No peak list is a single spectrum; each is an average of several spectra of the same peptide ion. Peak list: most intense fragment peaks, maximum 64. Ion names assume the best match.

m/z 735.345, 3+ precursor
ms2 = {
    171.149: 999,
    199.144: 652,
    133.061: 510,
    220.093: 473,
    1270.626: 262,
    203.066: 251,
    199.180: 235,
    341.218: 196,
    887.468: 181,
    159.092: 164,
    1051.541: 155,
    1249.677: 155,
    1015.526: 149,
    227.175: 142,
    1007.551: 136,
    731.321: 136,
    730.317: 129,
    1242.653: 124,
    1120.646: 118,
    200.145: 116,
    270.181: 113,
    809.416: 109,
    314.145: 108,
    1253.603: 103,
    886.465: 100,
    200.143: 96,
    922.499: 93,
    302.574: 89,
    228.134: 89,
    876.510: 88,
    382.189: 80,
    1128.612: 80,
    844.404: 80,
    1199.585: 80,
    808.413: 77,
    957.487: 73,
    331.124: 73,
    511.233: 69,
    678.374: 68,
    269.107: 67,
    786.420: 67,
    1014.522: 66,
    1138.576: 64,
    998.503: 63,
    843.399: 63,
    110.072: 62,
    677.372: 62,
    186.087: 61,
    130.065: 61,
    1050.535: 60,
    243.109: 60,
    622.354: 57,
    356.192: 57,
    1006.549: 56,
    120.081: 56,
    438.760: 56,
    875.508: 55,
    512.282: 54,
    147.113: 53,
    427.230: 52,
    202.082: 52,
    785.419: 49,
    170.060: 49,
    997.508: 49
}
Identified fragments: immonium W (159.092) | immonium H (110.072) | immonium F (120.081) | y1 (147.113) | y6-NH3 (785.419)
Ranked matches:
1. WGFSGWTQHDEAIWQEVK (about even)

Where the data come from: The sample is from Escherichia coli. Ions fragmented via HCD.